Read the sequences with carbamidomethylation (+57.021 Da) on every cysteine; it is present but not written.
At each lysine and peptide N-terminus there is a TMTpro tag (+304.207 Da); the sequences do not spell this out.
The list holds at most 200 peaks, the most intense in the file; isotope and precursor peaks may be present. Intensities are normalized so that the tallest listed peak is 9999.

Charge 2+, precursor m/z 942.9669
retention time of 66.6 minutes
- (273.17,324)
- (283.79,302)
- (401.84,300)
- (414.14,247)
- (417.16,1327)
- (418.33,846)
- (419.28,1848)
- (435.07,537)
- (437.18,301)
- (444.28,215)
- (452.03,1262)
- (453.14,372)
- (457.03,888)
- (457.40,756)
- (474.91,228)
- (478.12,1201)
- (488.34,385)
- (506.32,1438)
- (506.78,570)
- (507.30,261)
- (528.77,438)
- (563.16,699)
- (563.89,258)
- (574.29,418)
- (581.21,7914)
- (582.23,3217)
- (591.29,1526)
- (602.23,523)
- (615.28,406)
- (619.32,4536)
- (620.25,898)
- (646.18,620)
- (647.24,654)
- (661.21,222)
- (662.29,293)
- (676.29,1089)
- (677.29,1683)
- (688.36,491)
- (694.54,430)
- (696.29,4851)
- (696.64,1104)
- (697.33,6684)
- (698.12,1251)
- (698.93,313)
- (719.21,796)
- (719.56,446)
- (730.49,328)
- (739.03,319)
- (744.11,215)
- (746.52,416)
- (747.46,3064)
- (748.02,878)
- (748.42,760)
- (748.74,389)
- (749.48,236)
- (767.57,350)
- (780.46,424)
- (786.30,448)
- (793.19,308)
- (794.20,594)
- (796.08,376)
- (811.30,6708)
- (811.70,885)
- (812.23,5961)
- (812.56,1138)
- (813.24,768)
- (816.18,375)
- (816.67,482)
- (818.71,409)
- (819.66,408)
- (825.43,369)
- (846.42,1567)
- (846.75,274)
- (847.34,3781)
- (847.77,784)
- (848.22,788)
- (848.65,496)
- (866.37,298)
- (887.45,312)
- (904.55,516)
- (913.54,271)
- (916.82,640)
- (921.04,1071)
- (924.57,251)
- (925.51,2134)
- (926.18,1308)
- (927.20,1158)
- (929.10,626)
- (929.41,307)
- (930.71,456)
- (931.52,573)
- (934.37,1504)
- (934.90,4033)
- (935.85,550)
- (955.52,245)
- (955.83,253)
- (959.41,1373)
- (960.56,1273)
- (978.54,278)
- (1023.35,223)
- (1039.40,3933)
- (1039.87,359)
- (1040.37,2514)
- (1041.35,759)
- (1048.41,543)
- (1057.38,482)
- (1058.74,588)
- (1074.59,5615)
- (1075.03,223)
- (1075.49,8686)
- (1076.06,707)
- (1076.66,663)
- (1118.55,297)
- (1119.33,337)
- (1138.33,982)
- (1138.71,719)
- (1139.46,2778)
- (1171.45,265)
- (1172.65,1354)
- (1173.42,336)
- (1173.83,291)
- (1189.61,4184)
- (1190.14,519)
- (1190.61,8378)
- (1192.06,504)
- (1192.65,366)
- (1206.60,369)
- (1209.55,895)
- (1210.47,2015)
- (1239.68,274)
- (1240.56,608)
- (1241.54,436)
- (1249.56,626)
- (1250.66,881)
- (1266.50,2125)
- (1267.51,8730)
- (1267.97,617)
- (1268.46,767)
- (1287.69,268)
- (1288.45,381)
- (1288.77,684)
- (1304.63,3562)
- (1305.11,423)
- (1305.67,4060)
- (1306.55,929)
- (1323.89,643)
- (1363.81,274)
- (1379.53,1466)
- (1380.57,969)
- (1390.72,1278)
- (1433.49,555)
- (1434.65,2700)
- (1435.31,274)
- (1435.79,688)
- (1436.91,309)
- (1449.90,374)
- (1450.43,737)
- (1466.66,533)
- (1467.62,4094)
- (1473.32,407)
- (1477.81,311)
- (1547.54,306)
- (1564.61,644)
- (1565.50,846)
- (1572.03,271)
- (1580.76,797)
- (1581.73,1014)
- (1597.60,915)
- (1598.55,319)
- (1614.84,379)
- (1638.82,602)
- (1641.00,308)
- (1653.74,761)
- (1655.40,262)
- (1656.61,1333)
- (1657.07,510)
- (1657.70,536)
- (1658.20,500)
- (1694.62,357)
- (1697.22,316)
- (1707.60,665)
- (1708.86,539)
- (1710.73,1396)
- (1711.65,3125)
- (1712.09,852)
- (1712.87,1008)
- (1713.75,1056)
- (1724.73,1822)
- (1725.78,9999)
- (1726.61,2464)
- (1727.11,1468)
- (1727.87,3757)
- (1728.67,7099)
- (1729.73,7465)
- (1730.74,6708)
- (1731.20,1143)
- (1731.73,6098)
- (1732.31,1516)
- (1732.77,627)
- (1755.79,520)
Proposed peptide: NSIGAVLDDDEYNR
Confidence in the match: 0.99
PTMs: only the fixed ones
Molecular formula: C73[13C]7H126N20[15N]2O30
Theoretical neutral mass: 1883.9186 Da
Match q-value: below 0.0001
Source protein: Preprotein translocase subunit YajC (KY5_1301c, A0A291Q3N5)
Protein positions: 76-89
Taxon: Streptomyces formicae
Neutral mass: 1883.919 Da
Stretches of unproven order: E11-N13
Annotation: 419.28 b(1), 478.12 a(2), 488.34 b(2)-H2O, 506.32 b(2), 581.21 y(4), 582.23 y(4)+i, 591.29 a(3), 602.23 b(3)-NH3, 619.32 b(3), 620.25 b(3)+i, 676.29 b(4), 696.29 y(5), 747.46 b(5), 811.30 y(6), 846.42 b(6), 926.18 y(7), 934.90 p-NH3^2, 959.41 b(7), 1039.40 y(8), 1074.59 b(8), 1138.33 y(9), 1172.65 b(9)-NH3, 1189.61 b(9), 1209.55 y(10), 1266.50 y(11), 1287.69 b(10)-NH3, 1304.63 b(10), 1379.53 y(12), 1380.57 y(12)+i, 1466.66 y(13), 1710.73 b(13)

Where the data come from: The sample was sourced from Streptomyces formicae. Recorded for this sample: material: whole-cell biomass; medium: SFM agar; time: 5 days growth. For digestion, trypsin was used. Peptides were fragmented with CID and the spectra were recorded on Orbitrap Eclipse. Expect fragment mass errors of up to 0.5 m/z.